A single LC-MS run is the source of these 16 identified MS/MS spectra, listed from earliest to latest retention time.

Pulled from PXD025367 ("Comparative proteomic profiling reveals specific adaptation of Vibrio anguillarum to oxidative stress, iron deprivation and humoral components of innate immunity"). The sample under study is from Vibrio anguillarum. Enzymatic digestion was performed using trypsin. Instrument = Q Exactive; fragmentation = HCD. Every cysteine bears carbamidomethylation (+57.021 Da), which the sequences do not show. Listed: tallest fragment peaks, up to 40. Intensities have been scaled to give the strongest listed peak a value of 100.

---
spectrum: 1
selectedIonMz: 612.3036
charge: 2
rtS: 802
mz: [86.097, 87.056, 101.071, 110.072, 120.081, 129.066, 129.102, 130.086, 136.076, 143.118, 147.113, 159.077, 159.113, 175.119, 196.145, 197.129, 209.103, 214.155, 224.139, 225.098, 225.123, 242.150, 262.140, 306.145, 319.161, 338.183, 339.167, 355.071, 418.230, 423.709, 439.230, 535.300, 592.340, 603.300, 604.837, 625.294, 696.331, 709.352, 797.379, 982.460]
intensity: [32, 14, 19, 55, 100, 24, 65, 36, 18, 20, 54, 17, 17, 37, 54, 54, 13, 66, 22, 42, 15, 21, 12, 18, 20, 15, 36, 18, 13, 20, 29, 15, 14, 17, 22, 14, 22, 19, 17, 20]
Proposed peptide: QINATAADTYR (99%)
Peak assignments: 86.097 imm L/I; 87.056 imm N; 101.071 a1; 136.076 imm Y; 175.119 y1; 214.155 a2; 224.139 b2-H2O; 225.123 b2-NH3; 242.150 b2; 338.183 y2; 339.167 b3-NH3; 439.230 y3; 603.300 p-H2O 2+; 625.294 y5; 696.331 y6; 797.379 y7; 982.460 y9

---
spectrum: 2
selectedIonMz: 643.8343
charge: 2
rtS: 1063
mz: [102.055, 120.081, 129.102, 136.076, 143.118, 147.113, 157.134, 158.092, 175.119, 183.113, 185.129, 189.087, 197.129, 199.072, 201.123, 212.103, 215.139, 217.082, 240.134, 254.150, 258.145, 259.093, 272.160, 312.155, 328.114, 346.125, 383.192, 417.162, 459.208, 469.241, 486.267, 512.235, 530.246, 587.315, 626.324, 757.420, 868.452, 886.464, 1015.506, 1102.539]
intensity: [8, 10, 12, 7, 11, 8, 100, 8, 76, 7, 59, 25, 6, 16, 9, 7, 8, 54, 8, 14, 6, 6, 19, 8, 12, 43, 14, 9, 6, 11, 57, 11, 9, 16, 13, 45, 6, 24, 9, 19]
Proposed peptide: ALSEEIGTPVDR (99%)
Peak assignments: 102.055 imm E; 157.134 a2; 158.092 y1-NH3; 175.119 y1; 183.113 int. LS-H2O; 185.129 b2; 189.087 int. SE-CO; 197.129 int. PV; 199.072 int. SE-H2O; 201.123 int. LS; 217.082 int. SE; 254.150 b3-H2O; 259.093 int. EE; 272.160 b3; 312.155 int. PVD; 328.114 int. SEE-H2O; 346.125 int. SEE; 383.192 b4-H2O; 459.208 int. LSEE; 469.241 y4-NH3; 486.267 y4; 512.235 b5-H2O; 530.246 b5; 587.315 y5; 626.324 y6-H2O; 757.420 y7; 868.452 y8-H2O; 886.464 y8; 1015.506 y9; 1102.539 y10

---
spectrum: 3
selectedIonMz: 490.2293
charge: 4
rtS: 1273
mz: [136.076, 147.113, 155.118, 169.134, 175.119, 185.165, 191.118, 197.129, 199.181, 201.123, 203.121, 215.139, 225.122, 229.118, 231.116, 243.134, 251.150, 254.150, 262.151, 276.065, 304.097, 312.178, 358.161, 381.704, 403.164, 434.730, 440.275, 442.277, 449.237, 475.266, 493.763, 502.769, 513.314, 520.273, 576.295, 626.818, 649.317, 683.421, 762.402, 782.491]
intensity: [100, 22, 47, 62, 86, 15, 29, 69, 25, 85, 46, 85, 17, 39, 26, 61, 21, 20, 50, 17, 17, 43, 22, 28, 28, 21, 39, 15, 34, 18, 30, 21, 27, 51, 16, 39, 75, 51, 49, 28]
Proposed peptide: VMGDYCDIEIIEAHHR (99%)
Peak assignments: 136.076 imm Y; 175.119 y1; 201.123 int. DI-CO; 203.121 a2; 215.139 int. IE-CO; 225.122 y3 2+; 229.118 int. DI; 231.116 b2; 243.134 int. IE; 276.065 int. CD; 304.097 int. MGD; 312.178 y2; 358.161 int. DIE; 381.704 y6 2+; 403.164 b4; 449.237 y3; 493.763 y8-H2O 2+; 502.769 y8 2+; 520.273 y4; 649.317 y5; 762.402 y6

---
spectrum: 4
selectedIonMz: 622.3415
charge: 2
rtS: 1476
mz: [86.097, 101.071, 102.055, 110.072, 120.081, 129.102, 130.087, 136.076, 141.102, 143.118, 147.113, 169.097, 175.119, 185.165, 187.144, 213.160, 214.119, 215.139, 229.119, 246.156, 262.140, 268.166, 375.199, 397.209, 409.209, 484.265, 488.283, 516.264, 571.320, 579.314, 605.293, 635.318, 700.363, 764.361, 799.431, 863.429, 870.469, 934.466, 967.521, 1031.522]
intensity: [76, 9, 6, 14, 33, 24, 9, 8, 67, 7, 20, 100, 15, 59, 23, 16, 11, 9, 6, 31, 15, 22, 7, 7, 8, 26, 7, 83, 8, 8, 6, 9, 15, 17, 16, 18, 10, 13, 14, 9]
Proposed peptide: VLPAVEM[Oxidation]LEAR (99%)
Peak assignments: 86.097 imm L/I; 102.055 imm E; 141.102 int. PA-CO; 169.097 int. PA; 175.119 y1; 185.165 a2; 213.160 b2; 229.119 int. VE; 246.156 y2; 268.166 int. PAV; 375.199 y3; 397.209 int. PAVE; 484.265 y9-CH4SO 2+; 488.283 y4; 516.264 y9 2+; 571.320 y5-CH4SO; 635.318 y5; 700.363 y6-CH4SO; 764.361 y6; 799.431 y7-CH4SO; 863.429 y7; 870.469 y8-CH4SO; 934.466 y8; 967.521 y9-CH4SO; 1031.522 y9

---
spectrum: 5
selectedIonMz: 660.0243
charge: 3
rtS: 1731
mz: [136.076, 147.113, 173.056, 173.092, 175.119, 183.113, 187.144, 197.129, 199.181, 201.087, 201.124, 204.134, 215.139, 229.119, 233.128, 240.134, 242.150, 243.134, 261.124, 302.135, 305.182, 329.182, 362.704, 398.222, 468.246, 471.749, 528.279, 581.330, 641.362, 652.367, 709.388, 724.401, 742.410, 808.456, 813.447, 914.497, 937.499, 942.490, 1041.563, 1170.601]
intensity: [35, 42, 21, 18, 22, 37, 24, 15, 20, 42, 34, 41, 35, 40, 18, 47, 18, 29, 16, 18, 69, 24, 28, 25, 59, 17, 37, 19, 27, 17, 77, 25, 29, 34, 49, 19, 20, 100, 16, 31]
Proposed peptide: RIEEITAEVEVGAIYTGK (99%)
Peak assignments: 136.076 imm Y; 147.113 y1; 173.092 int. TA; 187.144 int. IT-CO; 197.129 int. IT-H2O; 201.087 int. AE; 201.124 int. EV-CO; 204.134 y2; 215.139 int. IT; 229.119 int. EV; 242.150 int. GAI; 243.134 int. IE; 302.135 int. TAE; 305.182 y3; 362.704 b6-H2O 2+; 398.222 b7-H2O 2+; 468.246 y4; 471.749 b8 2+; 528.279 b4; 581.330 y5; 641.362 b5; 652.367 y6; 709.388 y7; 724.401 b6-H2O; 742.410 b6; 808.456 y8; 813.447 b7; 914.497 a8; 937.499 y9; 942.490 b8; 1041.563 b9; 1170.601 b10

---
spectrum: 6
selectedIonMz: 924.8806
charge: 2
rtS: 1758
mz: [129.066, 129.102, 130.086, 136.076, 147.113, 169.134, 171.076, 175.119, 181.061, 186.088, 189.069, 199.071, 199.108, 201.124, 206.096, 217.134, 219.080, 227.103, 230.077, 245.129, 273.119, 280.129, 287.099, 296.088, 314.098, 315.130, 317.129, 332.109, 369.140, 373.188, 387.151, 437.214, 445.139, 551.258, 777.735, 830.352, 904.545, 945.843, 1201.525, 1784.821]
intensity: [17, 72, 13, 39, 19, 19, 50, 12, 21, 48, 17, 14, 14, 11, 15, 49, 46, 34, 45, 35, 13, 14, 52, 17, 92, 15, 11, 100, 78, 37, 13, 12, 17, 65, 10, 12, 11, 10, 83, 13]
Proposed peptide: ESDMGQPFQYDNFRD (90%)
Peak assignments: 136.076 imm Y; 199.071 b2-H2O; 273.119 y2-NH3; 314.098 b3-H2O; 317.129 int. MGQ; 332.109 b3; 373.188 int. QPF; 437.214 y3; 445.139 b4-H2O; 551.258 y4; 1201.525 y9

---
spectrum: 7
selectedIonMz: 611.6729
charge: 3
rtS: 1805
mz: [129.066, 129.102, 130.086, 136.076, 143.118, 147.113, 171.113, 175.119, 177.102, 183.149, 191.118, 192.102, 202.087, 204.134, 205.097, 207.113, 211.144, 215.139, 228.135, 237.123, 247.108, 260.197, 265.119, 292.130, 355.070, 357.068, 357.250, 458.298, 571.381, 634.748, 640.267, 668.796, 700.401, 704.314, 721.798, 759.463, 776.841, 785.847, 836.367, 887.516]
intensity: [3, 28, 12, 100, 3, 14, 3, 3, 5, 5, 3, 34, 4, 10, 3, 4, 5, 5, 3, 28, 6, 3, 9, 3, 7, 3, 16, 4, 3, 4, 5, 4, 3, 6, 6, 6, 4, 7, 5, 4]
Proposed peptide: ELKEEIGFGASTLTPLK (90%)
Peak assignments: 129.102 y1-H2O; 130.086 y1-NH3; 147.113 y1; 215.139 a2; 260.197 y2; 357.250 y3; 458.298 y4; 571.381 y5; 759.463 y7; 887.516 y9

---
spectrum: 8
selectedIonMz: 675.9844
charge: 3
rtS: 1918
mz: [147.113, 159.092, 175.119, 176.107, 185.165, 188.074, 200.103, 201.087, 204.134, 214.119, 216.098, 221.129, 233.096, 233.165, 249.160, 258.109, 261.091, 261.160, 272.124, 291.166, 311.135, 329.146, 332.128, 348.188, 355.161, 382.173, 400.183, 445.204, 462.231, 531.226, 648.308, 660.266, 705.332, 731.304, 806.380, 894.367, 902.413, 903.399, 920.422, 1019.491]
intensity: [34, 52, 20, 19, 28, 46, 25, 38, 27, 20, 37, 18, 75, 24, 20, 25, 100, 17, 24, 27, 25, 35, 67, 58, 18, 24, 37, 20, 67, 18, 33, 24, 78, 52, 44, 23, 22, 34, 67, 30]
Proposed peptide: MEAAGAEAYLVNTGWNGSGK (99%)
Peak assignments: 147.113 y1; 159.092 imm W; 200.103 int. AAG; 201.087 int. EA; 204.134 y2; 214.119 int. VN; 216.098 int. NT; 233.096 a2; 258.109 int. GAE; 261.091 b2; 272.124 int. EAA; 291.166 y3; 329.146 int. EAAG; 332.128 b3; 348.188 y4; 445.204 y5-NH3; 462.231 y5; 531.226 b6; 648.308 y6; 660.266 b7; 705.332 y7; 731.304 b8; 806.380 y8; 894.367 b9; 902.413 y9-H2O; 903.399 y9-NH3; 920.422 y9; 1019.491 y10

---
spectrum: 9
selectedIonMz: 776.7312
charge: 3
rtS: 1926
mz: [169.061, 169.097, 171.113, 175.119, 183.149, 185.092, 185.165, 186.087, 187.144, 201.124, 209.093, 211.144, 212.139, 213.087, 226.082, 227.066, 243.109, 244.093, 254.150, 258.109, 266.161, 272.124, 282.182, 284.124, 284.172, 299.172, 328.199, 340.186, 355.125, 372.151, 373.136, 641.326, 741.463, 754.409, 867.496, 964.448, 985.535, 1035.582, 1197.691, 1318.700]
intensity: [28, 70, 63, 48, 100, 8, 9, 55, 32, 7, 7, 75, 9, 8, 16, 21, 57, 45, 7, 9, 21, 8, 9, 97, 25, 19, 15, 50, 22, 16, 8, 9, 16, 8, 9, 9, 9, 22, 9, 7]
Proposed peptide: AVQDQEPLEPADPALLDELHK (90%)
Peak assignments: 171.113 b2; 266.161 y2-H2O; 284.172 y2; 299.172 b3; 641.326 y5; 754.409 y6; 867.496 y7; 1035.582 y9; 1318.700 y12

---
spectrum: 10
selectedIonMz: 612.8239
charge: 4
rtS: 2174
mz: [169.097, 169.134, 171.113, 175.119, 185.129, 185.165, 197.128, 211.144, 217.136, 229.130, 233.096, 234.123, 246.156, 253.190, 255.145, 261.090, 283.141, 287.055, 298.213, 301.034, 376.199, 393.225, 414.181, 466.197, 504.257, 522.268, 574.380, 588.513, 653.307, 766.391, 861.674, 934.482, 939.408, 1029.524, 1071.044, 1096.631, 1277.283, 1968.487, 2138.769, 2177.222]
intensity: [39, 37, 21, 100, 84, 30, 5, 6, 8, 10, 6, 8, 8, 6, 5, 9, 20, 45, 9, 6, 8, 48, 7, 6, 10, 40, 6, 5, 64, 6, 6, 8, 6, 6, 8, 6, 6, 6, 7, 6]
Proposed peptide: AILPVHIYGHPANMPAIMEFAR (90%)
Peak assignments: 169.097 int. PA; 169.134 int. PV-CO; 175.119 y1; 185.129 b2; 197.128 int. PV; 211.144 int. LP; 229.130 y2-NH3; 233.096 int. ME-CO; 246.156 y2; 261.090 int. ME; 283.141 int. PAN; 298.213 b3; 376.199 y3-NH3; 393.225 y3; 414.181 int. PANM; 504.257 y4-H2O; 522.268 y4; 653.307 y5; 766.391 y6; 934.482 y8

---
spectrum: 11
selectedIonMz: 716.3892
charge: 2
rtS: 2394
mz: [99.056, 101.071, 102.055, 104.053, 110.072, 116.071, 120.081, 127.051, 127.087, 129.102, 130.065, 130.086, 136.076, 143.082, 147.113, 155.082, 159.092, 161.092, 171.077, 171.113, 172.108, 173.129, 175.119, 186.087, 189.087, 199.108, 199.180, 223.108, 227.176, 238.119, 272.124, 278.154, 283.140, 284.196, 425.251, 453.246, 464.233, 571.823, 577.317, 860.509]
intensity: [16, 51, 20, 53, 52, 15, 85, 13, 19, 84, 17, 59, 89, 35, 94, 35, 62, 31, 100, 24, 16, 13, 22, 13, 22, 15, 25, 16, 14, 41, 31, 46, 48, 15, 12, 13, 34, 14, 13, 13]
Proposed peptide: TSTPGQGLLLWMK (99%)
Peak assignments: 101.071 imm Q; 104.053 imm M; 127.087 int. PG-CO; 129.102 y1-H2O; 130.086 y1-NH3; 147.113 y1; 155.082 int. PG; 159.092 imm W; 161.092 a2; 171.077 b2-H2O; 171.113 int. GL; 186.087 int. GQ; 189.087 b2; 199.108 int. TP; 199.180 int. LL-CO; 227.176 int. LL; 272.124 b3-H2O; 278.154 y2; 283.140 int. PGQ; 284.196 int. GLL; 453.246 int. PGQGL; 464.233 y3; 571.823 y10 2+; 577.317 y4; 860.509 y7

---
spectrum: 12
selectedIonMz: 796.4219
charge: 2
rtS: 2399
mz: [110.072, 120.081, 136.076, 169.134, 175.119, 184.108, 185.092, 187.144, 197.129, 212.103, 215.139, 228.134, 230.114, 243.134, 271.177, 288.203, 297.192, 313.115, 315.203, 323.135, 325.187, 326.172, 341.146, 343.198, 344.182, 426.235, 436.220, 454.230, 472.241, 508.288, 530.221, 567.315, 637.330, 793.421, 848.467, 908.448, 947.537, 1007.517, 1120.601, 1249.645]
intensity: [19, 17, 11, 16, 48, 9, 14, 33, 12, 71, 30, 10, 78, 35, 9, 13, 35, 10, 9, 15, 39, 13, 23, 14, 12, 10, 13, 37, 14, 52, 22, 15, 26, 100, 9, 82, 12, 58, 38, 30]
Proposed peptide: GATIELVDGVEGYIR (99%)
Peak assignments: 136.076 imm Y; 175.119 y1; 187.144 int. TI-CO; 197.129 int. TI-H2O; 212.103 b3-H2O; 215.139 int. TI; 230.114 b3; 243.134 int. IE; 271.177 y2-NH3; 288.203 y2; 315.203 a4; 325.187 b4-H2O; 326.172 int. TIE-H2O; 343.198 b4; 344.182 int. TIE; 454.230 b5-H2O; 472.241 b5; 508.288 y4; 567.315 b6-H2O; 637.330 y5; 793.421 y7; 908.448 y8; 1007.517 y9; 1120.601 y10; 1249.645 y11

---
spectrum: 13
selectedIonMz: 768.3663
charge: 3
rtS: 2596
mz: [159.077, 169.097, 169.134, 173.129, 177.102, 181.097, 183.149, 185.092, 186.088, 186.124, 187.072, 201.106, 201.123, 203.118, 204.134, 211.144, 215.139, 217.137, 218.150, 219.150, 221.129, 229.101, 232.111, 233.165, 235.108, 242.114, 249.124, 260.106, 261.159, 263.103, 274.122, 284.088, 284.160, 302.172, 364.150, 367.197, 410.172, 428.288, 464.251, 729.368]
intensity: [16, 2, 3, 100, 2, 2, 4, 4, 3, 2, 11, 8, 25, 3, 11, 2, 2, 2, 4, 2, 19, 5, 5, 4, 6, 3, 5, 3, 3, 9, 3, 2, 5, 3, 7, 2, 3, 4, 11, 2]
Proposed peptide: SLTFDFICVTQFDHQPYGK (90%)
Peak assignments: 173.129 a2; 186.124 y2-H2O; 201.123 b2; 204.134 y2; 215.139 int. LT; 221.129 int. TF-CO; 232.111 int. CV-CO; 233.165 int. FI-CO; 235.108 int. FD-CO; 249.124 int. TF; 260.106 int. CV; 261.159 int. FI; 263.103 int. FD; 274.122 int. IC; 284.160 b3-H2O; 302.172 b3; 364.150 int. TFD; 367.197 y3; 410.172 int. FDF; 464.251 y4; 729.368 y6

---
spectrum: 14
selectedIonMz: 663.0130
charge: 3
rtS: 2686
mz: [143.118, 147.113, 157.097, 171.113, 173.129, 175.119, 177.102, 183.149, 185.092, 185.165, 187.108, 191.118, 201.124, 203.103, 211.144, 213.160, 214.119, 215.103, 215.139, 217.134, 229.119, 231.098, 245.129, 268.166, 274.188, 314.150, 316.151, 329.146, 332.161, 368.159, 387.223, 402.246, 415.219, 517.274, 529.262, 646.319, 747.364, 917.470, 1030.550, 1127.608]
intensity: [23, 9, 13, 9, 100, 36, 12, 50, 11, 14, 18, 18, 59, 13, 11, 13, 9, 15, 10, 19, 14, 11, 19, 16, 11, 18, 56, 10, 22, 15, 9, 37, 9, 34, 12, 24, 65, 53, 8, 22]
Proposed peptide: SLDVNPFSPIGITEDQVR (99%)
Peak assignments: 143.118 int. IG-CO; 157.097 int. SP-CO; 171.113 int. IG; 173.129 a2; 175.119 y1; 183.149 int. PI-CO; 185.092 int. SP; 187.108 int. DV-CO; 201.124 b2; 203.103 int. TE-CO; 211.144 int. PI; 214.119 int. VN; 215.103 int. DV; 215.139 int. IT; 217.134 int. PF-CO; 229.119 int. LD; 231.098 int. TE; 245.129 int. PF; 268.166 int. PIG; 274.188 y2; 314.150 int. PFS-H2O; 316.151 b3; 329.146 int. DVN; 332.161 int. PFS; 387.223 a4; 402.246 y3; 415.219 b4; 517.274 y4; 529.262 b5; 646.319 y5; 747.364 y6; 917.470 y8; 1030.550 y9; 1127.608 y10

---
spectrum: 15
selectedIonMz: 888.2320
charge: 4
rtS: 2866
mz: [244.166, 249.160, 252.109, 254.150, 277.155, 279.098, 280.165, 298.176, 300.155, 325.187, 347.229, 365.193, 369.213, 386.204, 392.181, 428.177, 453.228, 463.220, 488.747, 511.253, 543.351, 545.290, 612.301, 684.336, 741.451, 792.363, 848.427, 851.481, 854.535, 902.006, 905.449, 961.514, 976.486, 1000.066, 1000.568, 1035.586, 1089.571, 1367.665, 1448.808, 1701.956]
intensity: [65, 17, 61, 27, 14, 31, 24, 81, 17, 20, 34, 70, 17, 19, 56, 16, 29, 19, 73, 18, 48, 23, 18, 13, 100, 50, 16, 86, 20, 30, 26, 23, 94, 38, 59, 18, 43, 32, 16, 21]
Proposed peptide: NHLPAGSDLALYDIAPVTPGVAADLSHIPTPVSIK (90%)
Peak assignments: 249.160 int. LY-CO; 252.109 b2; 254.150 int. PGV; 277.155 int. LY; 279.098 int. YD; 280.165 int. PVT-H2O; 298.176 int. PVT; 300.155 int. DLA; 325.187 int. PGVA; 347.229 y3; 365.193 b3; 369.213 int. APVT; 392.181 int. LYD; 428.177 int. PAGSD; 453.228 b9 2+; 463.220 int. ALYD; 488.747 b10 2+; 511.253 int. PGVAAD; 543.351 y5; 545.290 b11 2+; 684.336 b13 2+; 741.451 y7; 792.363 b8; 851.481 y17 2+; 854.535 y8; 902.006 y18 2+; 905.449 b9; 976.486 b10; 1000.066 y20 2+; 1000.568 y20 2+ isotope; 1035.586 y21 2+; 1089.571 b11; 1367.665 b13; 1448.808 y14; 1701.956 y17

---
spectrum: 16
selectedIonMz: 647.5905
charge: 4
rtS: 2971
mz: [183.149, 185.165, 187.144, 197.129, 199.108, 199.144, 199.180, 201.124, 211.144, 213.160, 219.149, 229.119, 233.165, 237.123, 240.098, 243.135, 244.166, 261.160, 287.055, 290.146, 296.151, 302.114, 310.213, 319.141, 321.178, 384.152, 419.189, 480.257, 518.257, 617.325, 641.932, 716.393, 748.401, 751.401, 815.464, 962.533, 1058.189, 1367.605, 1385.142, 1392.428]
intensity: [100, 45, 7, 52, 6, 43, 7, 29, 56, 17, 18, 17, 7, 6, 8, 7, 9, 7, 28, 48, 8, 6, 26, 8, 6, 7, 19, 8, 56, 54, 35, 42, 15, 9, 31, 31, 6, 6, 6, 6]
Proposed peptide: VPLVEDDNAHVWHLFVVVVEDR (90%)
Peak assignments: 197.129 b2; 290.146 y2; 310.213 b3; 419.189 y3; 518.257 y4; 617.325 y5; 716.393 y6; 815.464 y7; 962.533 y8